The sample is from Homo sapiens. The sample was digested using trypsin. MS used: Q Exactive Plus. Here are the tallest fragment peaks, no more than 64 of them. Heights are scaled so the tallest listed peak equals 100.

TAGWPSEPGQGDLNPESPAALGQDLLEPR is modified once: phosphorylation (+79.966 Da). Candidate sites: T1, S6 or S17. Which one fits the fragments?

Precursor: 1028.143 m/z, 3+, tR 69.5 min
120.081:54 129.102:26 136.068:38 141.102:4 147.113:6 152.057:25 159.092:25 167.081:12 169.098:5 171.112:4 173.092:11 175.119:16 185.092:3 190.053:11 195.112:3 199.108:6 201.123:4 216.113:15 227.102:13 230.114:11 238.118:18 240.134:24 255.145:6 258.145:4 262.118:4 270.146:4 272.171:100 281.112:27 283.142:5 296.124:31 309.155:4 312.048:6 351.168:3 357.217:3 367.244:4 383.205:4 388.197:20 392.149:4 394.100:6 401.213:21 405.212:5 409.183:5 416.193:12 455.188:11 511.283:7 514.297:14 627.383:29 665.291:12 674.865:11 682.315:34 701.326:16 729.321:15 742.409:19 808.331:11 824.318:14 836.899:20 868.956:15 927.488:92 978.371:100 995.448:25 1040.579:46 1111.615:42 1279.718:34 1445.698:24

S17 accounts for b7 at 729.321 and y15++ at 836.899, which S6 cannot do. The ions b4 at 416.193, b7 at 729.321 and y15++ at 836.899 fit S17 and not T1. The answer is S17, corresponding to TAGWPSEPGQGDLNPES(+79.97)PAALGQDLLEPR.

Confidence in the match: 99%
Annotation:
- int(PA-CO), 141.10
- Imm-W, 159.09
- int(PS-H2O), 167.08
- int(PA), 169.10
- int(LG), 171.11
- b2, 173.09
- y1, 175.12
- int(PS), 185.09
- int(EP-CO), 199.11
- int(EP), 227.10
- b3, 230.11
- int(PAA), 240.13
- y2-NH3, 255.15
- y2, 272.17
- int(PGQ), 283.14
- y3-H2O, 383.21
- a4, 388.20
- int(PES(+79.97)), 394.10
- y3, 401.21
- b4, 416.19
- int(PGQGD), 455.19
- y4, 514.30
- y5, 627.38
- y13-H3PO4++, 674.87
- a7, 701.33
- b7, 729.32
- y6, 742.41
- y15++, 836.90
- y8, 927.49
- y9, 1040.58
- y10, 1111.62